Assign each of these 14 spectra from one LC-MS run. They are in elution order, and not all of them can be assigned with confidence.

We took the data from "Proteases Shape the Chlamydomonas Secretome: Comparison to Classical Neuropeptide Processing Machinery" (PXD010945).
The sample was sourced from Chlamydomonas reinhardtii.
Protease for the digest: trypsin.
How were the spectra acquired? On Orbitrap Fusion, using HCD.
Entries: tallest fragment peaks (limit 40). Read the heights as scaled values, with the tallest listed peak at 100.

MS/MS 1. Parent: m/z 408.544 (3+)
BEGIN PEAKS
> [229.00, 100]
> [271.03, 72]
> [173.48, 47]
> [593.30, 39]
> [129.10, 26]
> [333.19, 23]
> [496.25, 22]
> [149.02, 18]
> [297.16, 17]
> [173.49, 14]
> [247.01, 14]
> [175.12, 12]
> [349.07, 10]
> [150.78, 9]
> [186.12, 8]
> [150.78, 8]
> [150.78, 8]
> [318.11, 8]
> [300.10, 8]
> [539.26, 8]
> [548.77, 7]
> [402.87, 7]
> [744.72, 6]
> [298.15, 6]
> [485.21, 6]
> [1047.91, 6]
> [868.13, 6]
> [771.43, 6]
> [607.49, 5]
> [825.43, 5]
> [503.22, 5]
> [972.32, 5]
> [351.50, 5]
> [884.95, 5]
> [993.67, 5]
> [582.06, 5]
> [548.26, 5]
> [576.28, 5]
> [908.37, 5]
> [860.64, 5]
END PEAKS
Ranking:
- KW(ox)DGKPYSAR | leaning
Labelled peaks: y1 = 175.12; y5(2+) = 297.16; y3 = 333.19; prec-NH3(3+) = 402.87; b4-H2O = 485.21; y4 = 496.25; b4 = 503.22; y9-H2O(2+) = 539.26; y9(2+) = 548.26; y9(2+) iso1 = 548.77; y5-NH3 = 576.28; y5 = 593.30

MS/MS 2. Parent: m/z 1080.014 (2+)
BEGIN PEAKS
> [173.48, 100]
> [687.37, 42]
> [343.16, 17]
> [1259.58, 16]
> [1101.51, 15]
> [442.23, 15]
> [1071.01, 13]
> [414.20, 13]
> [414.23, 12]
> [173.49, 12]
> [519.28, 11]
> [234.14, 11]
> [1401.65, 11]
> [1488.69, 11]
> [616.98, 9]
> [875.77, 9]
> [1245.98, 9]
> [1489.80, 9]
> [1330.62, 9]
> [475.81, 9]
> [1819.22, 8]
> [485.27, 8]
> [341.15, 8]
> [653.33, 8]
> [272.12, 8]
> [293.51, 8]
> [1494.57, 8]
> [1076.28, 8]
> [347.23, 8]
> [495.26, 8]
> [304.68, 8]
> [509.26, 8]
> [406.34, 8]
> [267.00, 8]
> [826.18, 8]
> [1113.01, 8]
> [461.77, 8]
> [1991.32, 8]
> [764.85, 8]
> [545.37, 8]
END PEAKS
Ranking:
- VAN(deam)GVAASSAAGTGQNDPAGDISK | fairly confident
Labelled peaks: y2 = 234.14; internal-N(deam)GV = 272.12; internal-DPAG = 341.15; b4 = 343.16; y3 = 347.23; a5 = 414.23; b5 = 442.23; b6-H2O = 495.26; y5 = 519.28; b8-H2O = 653.33; y7 = 687.37; prec-H2O(2+) = 1071.01; y11 = 1101.51; y13 = 1259.58; y14 = 1330.62; y15 = 1401.65; y16 = 1488.69

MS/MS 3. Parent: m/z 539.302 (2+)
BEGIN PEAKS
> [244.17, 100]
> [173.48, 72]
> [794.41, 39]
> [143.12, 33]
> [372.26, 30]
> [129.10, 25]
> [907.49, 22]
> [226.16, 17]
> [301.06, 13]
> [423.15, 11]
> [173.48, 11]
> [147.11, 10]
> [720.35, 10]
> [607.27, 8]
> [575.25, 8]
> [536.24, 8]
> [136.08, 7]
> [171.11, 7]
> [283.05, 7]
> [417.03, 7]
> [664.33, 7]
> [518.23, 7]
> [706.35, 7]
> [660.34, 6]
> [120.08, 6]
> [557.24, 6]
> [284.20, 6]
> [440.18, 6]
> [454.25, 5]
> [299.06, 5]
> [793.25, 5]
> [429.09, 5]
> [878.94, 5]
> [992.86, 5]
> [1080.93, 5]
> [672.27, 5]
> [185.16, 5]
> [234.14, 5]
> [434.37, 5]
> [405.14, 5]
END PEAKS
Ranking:
- GLLGC(triox)TIKPK | fairly confident
Labelled peaks: y1-H2O = 129.10; a2 = 143.12; y1 = 147.11; b2 = 171.11; y2-H2O = 226.16; y2 = 244.17; b3 = 284.20; y3 = 372.26; internal-LGC(triox)T = 423.15; y8(2+) = 454.25; b6-H2O = 575.25; b7 = 706.35; y6-NH3 = 720.35; y7 = 794.41; y8 = 907.49

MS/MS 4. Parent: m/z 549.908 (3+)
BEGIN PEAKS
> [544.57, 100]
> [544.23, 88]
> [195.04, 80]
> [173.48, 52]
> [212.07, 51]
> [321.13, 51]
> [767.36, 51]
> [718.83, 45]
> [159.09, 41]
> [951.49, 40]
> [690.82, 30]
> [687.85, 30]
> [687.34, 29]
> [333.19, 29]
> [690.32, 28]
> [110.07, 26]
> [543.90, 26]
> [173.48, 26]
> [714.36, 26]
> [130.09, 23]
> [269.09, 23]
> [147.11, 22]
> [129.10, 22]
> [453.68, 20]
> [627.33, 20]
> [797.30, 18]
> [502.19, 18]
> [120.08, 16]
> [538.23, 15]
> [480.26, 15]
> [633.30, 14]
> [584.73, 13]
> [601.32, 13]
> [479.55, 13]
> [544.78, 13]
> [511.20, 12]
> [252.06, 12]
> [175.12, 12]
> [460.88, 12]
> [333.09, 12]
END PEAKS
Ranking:
- N(-nh3)NGGGHYNHSFFWK | doubtful
- NN(-nh3)GGGHYNHSFFWK | doubtful
Labelled peaks (first sequence): immonium H = 110.07; immonium F = 120.08; y1-H2O = 129.10; y1-NH3 = 130.09; y1 = 147.11; immonium W = 159.09; b2-NH3 = 195.04; b2 = 212.07; b3-NH3 = 252.06; b3 = 269.09; y2 = 333.19; y12(3+) = 479.55; y3 = 480.26; b10-H2O(2+) = 502.19; b10(2+) = 511.20; prec-H2O(3+) = 543.90; prec-NH3(3+) = 544.23; prec-NH3(3+) iso1 = 544.57; b11(2+) = 584.73; y4 = 627.33; y9(2+) = 633.30; y11(2+) = 690.32; y11(2+) iso1 = 690.82; y5 = 714.36; y12(2+) = 718.83; b8 = 797.30

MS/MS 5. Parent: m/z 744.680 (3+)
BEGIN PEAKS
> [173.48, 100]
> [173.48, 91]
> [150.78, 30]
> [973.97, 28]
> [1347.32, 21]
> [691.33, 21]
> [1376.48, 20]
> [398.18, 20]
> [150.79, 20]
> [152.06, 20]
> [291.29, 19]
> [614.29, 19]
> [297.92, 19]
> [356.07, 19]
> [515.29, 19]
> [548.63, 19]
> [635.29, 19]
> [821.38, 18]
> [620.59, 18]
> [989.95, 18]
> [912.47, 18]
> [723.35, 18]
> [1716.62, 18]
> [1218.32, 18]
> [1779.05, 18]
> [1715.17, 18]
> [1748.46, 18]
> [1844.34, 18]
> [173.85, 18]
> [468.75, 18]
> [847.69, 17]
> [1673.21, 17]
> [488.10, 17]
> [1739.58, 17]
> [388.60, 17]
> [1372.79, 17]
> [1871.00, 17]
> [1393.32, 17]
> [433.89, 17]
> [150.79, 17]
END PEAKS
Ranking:
- M(ox)HISYNEIHQAIADC(cam)VEGK selected as M+1 | tentative
Labelled peaks: b3 = 398.18; y11(2+) = 614.29; b10(2+) = 635.29; y17(2+) = 973.97

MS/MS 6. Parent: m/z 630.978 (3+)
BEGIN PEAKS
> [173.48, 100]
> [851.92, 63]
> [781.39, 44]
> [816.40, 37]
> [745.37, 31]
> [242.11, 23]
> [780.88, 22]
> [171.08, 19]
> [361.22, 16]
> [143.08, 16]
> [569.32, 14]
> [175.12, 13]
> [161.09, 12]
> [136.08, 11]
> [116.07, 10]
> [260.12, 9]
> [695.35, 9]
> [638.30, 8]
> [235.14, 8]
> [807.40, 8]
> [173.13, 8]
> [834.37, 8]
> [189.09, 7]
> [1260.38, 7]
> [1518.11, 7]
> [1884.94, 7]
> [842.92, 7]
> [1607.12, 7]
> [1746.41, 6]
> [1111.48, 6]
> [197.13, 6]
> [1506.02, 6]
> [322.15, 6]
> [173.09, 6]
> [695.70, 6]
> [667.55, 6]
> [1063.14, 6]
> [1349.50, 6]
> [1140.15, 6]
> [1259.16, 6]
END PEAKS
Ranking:
- STAAATLTATYNNLDSVR with a sodium ion in place of a proton (+21.982 Da); the site is not settled | tentative
Labelled peaks: immonium Y = 136.08; internal-AA = 143.08; a2 = 161.09; b2-H2O = 171.08; internal-TA = 173.09; y1 = 175.12; b2 = 189.09; b3-H2O = 242.11; b3 = 260.12; y3 = 361.22; y11(2+) = 638.30; y13(2+) = 745.37; y14(2+) = 780.88; y15-H2O(2+) = 807.40; y15(2+) = 816.40; y16-H2O(2+) = 842.92; y16(2+) = 851.92

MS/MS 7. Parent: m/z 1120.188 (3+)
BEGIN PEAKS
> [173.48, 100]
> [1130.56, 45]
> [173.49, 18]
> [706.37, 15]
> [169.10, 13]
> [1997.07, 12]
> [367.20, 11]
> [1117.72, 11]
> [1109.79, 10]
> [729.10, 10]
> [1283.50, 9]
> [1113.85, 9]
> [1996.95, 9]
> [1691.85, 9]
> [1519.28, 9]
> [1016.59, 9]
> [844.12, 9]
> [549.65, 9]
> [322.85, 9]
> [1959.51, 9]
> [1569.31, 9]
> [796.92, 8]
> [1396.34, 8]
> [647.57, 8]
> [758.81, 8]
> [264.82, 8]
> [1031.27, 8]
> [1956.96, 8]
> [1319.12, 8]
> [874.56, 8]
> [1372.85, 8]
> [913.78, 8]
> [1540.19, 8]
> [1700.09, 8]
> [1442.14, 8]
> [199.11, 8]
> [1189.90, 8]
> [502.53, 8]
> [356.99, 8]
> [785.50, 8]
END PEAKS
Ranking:
- AHPEAGDEESPYYSVDPTPALPTSTPTEELR selected as M+2 | tentative
Labelled peaks: y13(2+) = 706.37; y15-NH3(2+) = 796.92; prec-NH3(3+) = 1113.85; y10 = 1130.56; b12 = 1283.50

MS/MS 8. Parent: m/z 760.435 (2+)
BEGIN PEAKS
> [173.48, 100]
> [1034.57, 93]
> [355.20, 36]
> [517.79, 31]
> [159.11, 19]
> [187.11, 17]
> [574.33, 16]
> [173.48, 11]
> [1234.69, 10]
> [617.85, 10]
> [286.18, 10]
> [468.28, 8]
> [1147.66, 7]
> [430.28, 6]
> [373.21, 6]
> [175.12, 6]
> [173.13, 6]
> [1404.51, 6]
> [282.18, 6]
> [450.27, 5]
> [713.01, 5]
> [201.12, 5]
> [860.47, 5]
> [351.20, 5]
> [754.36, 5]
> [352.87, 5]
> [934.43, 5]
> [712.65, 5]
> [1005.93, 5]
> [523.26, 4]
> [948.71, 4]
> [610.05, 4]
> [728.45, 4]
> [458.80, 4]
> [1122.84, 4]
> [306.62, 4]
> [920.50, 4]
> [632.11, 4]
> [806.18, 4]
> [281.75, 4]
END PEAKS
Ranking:
- SVVSIPHGP(ox)SIIAAR | doubtful
- SVVSIP(ox)HGPSIIAAR | doubtful
- SVVSIPH(ox)GPSIIAAR | doubtful
Labelled peaks (first sequence): a2 = 159.11; internal-SI-CO = 173.13; y1 = 175.12; b2 = 187.11; internal-SI = 201.12; b3 = 286.18; b4-H2O = 355.20; b4 = 373.21; y4 = 430.28; b5-H2O = 468.28; y10(2+) = 517.79; y11(2+) = 574.33; y12(2+) = 617.85; y9-NH3 = 920.50; y10 = 1034.57; y11 = 1147.66; y12 = 1234.69

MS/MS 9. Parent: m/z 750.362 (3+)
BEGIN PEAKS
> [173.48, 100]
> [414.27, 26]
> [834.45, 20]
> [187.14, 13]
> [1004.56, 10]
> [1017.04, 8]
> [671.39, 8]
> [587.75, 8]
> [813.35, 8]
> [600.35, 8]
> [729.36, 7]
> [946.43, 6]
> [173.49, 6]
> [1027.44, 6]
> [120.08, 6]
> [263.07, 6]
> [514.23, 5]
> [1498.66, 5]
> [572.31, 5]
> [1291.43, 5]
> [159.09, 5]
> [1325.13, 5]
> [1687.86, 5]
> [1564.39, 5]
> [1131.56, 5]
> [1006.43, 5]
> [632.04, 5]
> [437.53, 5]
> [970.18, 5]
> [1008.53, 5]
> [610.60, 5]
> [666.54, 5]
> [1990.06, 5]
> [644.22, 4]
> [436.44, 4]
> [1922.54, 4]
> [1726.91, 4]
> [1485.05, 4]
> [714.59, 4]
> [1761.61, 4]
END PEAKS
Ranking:
- IGHFDNEVDM(ox)AGLYAWPGIK | fairly confident
Labelled peaks: immonium F = 120.08; immonium W = 159.09; y4 = 414.27; b9(2+) = 514.23; b10(2+) = 587.75; y5 = 600.35; y6 = 671.39; b7 = 813.35; y7 = 834.45; y9 = 1004.56; b9 = 1027.44

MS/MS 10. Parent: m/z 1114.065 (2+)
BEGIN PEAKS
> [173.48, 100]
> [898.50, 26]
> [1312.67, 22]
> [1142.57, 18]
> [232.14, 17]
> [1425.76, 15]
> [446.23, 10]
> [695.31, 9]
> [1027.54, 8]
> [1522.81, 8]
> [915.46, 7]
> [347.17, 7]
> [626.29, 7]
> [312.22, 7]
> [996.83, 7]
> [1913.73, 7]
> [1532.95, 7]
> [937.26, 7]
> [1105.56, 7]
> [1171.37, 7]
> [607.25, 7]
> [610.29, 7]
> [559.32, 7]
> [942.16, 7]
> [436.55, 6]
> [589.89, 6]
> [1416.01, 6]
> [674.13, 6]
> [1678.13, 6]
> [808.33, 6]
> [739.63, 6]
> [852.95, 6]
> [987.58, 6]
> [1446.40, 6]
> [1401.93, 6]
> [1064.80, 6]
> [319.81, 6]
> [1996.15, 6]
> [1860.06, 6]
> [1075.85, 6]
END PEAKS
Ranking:
- ATGNGTAASALGLDEPIELVDGR | fairly confident
Labelled peaks: y2 = 232.14; y3 = 347.17; y4 = 446.23; y5 = 559.32; b8-H2O = 626.29; y8 = 898.50; b11 = 915.46; y9 = 1027.54; y10 = 1142.57; y12 = 1312.67; y13 = 1425.76

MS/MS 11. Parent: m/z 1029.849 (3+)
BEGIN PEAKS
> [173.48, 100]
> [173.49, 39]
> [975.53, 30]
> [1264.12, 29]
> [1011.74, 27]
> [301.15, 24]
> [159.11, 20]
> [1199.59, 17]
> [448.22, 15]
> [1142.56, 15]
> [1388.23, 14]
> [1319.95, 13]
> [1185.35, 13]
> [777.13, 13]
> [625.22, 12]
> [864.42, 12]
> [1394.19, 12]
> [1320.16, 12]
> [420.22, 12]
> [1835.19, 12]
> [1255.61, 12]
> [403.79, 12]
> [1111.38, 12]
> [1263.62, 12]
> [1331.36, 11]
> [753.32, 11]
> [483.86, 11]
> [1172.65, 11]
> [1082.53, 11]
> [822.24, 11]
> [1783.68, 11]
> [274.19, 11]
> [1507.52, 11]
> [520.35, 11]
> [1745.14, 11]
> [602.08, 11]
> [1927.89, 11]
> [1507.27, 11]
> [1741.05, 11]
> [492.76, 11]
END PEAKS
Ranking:
- SVNFIQNDNTIIC(cam)SYVDKPGLGVYDVR selected as M+1 | fairly confident
Labelled peaks: a2 = 159.11; y2 = 274.19; b3 = 301.15; a4 = 420.22; b4 = 448.22; y15(2+) = 864.42; y9 = 975.53; y20(2+) = 1142.56; y21(2+) = 1199.59; y22(2+) = 1263.62; y22(2+) iso1 = 1264.12; y23(2+) = 1320.16

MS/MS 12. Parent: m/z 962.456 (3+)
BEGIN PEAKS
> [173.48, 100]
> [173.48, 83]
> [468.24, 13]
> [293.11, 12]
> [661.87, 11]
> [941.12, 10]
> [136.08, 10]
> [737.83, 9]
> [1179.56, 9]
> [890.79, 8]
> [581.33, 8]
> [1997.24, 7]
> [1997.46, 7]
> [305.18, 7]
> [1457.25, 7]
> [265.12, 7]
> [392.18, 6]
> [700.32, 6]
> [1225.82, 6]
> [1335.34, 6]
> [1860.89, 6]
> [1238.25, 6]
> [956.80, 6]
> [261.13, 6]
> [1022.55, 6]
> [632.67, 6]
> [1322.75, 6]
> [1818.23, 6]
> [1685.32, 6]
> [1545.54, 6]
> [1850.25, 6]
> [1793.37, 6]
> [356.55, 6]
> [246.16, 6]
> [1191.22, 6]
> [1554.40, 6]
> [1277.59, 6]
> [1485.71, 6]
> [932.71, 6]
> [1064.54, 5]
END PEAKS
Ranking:
- YEVANQDHSLM(ox)LGVEC(cam)VDNILYGTK selected as M+1 | fairly confident
Labelled peaks: immonium Y = 136.08; a2 = 265.12; b2 = 293.11; y3 = 305.18; b3 = 392.18; y4 = 468.24; y5 = 581.33; b12-H2O(2+) = 700.32; b13(2+) = 737.83; y9 = 1022.55

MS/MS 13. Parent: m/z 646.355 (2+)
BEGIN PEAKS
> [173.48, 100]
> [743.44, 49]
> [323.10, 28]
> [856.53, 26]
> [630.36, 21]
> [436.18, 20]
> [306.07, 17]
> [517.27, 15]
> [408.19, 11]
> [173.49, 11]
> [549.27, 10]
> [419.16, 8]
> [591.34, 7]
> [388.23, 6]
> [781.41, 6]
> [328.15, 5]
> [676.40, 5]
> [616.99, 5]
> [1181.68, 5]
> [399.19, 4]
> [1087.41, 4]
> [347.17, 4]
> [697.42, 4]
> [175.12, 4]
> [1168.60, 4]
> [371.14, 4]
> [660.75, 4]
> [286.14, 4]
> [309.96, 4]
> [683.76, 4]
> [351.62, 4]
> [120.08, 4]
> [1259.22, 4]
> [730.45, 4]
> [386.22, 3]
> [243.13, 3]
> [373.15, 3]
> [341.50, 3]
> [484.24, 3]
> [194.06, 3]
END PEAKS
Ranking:
- NGELLLLENVR and a sodium ion in place of a proton (+21.982 Da), position not fixed by the fragments | fairly confident
Labelled peaks: y1 = 175.12; internal-LE = 243.13; b3-NH3 = 306.07; b3 = 323.10; y3 = 388.23; a4 = 408.19; b4-NH3 = 419.16; b4 = 436.18; y4 = 517.27; b5 = 549.27; y5 = 630.36; y6 = 743.44; y7 = 856.53

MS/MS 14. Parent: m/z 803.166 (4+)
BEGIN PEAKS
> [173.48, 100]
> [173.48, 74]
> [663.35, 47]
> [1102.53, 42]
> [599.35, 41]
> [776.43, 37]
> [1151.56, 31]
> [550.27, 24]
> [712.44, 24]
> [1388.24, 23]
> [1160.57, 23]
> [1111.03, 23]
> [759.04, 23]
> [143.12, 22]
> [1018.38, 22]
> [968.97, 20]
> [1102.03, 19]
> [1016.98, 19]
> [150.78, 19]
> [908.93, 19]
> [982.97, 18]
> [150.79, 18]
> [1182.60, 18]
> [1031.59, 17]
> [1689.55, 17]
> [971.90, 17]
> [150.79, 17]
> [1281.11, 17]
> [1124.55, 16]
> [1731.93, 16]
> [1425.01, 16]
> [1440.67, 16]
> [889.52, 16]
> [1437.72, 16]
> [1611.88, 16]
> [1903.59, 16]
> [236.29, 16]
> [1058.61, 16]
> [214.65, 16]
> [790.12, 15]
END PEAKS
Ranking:
- AVGESVDKPLEYYHNNFVGTVILLEVM(ox)R selected as M+1 | tentative
Labelled peaks: a2 = 143.12; y4 = 550.27; y5-CH4SO = 599.35; y5 = 663.35; y6-CH4SO = 712.44; y6 = 776.43; y7 = 889.52; b16(2+) = 908.93; b20-H2O(2+) = 1102.03; b20-NH3(2+) = 1102.53; b20(2+) = 1111.03; b21-H2O(2+) = 1151.56; b21(2+) = 1160.57